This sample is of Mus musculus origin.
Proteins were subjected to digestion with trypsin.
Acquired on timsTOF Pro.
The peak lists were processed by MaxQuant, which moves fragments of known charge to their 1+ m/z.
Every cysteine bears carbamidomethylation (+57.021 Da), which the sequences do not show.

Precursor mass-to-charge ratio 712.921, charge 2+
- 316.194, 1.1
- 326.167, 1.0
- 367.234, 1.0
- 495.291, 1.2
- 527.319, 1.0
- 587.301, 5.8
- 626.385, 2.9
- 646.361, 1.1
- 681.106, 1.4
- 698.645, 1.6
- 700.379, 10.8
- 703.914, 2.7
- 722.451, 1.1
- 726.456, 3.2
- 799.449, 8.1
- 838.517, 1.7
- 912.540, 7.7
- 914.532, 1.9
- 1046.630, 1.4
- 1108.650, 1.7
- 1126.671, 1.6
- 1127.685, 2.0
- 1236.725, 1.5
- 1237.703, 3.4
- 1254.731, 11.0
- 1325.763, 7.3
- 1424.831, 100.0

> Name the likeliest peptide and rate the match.
1) VAQK[+86.0368]LVIAHMTK (prob. 90%)

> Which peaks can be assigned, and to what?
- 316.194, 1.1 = unassigned
- 326.167, 1.0 = unassigned
- 367.234, 1.0 = unassigned
- 495.291, 1.2 = b4-H2O
- 527.319, 1.0 = internal AQK[+86.0368]L
- 587.301, 5.8 = y5
- 626.385, 2.9 = b5
- 646.361, 1.1 = unassigned
- 681.106, 1.4 = unassigned
- 698.645, 1.6 = unassigned
- 700.379, 10.8 = y6
- 703.914, 2.7 = prec-H2O++
- 722.451, 1.1 = unassigned
- 726.456, 3.2 = unassigned
- 799.449, 8.1 = y7
- 838.517, 1.7 = unassigned
- 912.540, 7.7 = y8
- 914.532, 1.9 = unassigned
- 1046.630, 1.4 = b9
- 1108.650, 1.7 = y9-H2O
- 1126.671, 1.6 = y9
- 1127.685, 2.0 = unassigned
- 1236.725, 1.5 = y10-H2O
- 1237.703, 3.4 = y10-NH3
- 1254.731, 11.0 = y10
- 1325.763, 7.3 = y11
- 1424.831, 100.0 = prec